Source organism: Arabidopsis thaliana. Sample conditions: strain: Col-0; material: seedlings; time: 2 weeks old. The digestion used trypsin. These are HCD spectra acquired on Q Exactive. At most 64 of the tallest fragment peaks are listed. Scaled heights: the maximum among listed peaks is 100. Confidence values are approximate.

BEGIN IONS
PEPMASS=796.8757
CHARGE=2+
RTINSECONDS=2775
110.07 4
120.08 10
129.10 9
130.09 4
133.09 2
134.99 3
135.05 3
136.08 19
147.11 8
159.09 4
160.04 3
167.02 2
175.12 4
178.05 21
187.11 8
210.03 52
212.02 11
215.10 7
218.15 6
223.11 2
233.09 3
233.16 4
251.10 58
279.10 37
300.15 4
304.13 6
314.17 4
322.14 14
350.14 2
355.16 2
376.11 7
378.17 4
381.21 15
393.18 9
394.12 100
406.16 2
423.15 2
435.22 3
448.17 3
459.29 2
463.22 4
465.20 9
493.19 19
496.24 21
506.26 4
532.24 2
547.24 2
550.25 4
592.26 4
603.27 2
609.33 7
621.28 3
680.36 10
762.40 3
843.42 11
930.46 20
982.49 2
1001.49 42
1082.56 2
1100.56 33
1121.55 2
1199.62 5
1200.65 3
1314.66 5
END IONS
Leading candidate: DYDVVASYAIDYAK - very high
Modifications: none
Molecular formula: C73H105N15O25
Monoisotopic mass: 1591.7406 Da
Mass error: -2.4 ppm
Matched intensity: 75%
Cleavages seen: 12 of 13
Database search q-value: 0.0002
Annotated peaks:
y1: 147.11
y2: 218.15
y3: 381.21
y4: 496.24
y5: 609.33
y6: 680.36
y7: 843.42
y8: 930.46
y9: 1001.49
y10: 1100.56
y11: 1199.62
y12: 1314.66
b2: 279.10
b3: 394.12
b4: 493.19
b5: 592.26
y1-H2O: 129.10
y1-NH3: 130.09
y10-H2O: 1082.56
b3-H2O: 376.11
a2: 251.10
a4: 465.20
int(DV-CO): 187.11
int(DV): 215.10
int(AID): 300.15
int(ASY-H2O): 304.13
int(DVV): 314.17
int(ASY): 322.14
int(DYA): 350.14
int(YDV): 378.17
int(ASYA): 393.18
int(SYAI): 435.22
int(YAID): 463.22
Imm-Y: 136.08